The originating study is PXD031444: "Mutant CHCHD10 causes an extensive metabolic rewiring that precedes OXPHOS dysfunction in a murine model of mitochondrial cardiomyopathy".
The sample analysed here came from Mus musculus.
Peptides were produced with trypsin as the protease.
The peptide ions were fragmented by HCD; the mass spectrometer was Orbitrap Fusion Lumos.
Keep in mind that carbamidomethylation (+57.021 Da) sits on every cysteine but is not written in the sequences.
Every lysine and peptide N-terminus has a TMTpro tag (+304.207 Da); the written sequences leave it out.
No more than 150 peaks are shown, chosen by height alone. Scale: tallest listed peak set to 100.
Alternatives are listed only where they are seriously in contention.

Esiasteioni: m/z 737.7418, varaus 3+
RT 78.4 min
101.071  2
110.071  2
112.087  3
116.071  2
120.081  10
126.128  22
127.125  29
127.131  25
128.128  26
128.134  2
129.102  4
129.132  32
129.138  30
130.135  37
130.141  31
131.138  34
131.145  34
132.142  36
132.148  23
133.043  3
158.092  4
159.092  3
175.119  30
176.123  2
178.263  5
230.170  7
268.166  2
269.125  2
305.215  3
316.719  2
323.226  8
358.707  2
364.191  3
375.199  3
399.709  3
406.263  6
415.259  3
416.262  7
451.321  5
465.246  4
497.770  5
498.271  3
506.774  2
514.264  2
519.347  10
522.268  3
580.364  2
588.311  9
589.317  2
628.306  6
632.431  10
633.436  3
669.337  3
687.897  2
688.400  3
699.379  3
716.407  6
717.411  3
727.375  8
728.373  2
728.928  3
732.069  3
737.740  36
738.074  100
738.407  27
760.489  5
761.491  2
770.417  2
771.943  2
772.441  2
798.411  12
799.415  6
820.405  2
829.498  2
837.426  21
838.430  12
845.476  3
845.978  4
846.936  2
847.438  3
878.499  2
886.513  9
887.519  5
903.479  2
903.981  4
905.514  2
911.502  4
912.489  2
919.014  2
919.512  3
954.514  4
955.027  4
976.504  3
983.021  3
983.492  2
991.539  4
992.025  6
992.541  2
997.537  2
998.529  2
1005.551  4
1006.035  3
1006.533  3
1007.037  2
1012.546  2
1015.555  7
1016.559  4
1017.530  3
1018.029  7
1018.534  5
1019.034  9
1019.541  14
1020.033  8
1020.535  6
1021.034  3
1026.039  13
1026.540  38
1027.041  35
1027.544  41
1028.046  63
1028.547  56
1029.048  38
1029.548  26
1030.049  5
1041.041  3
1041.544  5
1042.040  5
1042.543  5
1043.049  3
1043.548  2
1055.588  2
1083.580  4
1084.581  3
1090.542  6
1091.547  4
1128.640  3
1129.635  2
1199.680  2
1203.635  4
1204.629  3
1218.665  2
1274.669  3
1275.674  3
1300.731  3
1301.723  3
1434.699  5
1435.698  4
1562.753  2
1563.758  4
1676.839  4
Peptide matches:
* TILQCALNRPAFFAER	0.99
Modified residues: only the fixed ones; Error: +3.7 ppm; Matched intensity: 44%; Backbone bonds with an ion: 9 of 15; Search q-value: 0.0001; Source protein: Annexin A7 (Anxa7, Q07076); Observed mass: 2210.204 Da; Stretches of unproven order: C5-R9, P10-A11, A14-E15
Identified fragments:
101.071: imm(Q)
112.087: imm(R-NH3)
120.081: imm(F)
126.128: tag reporter
127.125: tag reporter
127.131: tag reporter
128.128: tag reporter
128.134: tag reporter
129.132: tag reporter
129.138: tag reporter
130.135: tag reporter
130.141: tag reporter
131.138: tag reporter
131.145: tag reporter
132.142: tag reporter
132.148: tag reporter
133.043: imm(C(cam))
158.092: y1-NH3
175.119: y1
176.123: y1 13C
305.215: cleaved tag
375.199: y3
406.263: b1
519.347: b2
522.268: y4
632.431: b3
633.436: b3 13C
669.337: y5
687.897: b9²⁺
688.400: b9²⁺ 13C
732.069: p-NH3³⁺
737.740: p³⁺
760.489: b4
761.491: b4 13C
771.943: b11²⁺
772.441: b11²⁺ 13C
820.405: y7-NH3
837.426: y7
838.430: y7 13C
845.476: b12²⁺
845.978: b12²⁺ 13C
846.936: y14²⁺
847.438: y14²⁺ 13C
903.479: y15²⁺
903.981: y15²⁺ 13C
919.014: b13²⁺
919.512: b13²⁺ 13C
976.504: y8-NH3
1090.542: y9-NH3
1091.547: y9-NH3 13C
1203.635: y10-NH3
1204.629: y10-NH3 13C
1274.669: y11-NH3
1275.674: y11-NH3 13C
1434.699: y12-NH3
1435.698: y12-NH3 13C
1562.753: y13-NH3
1563.758: y13-NH3 13C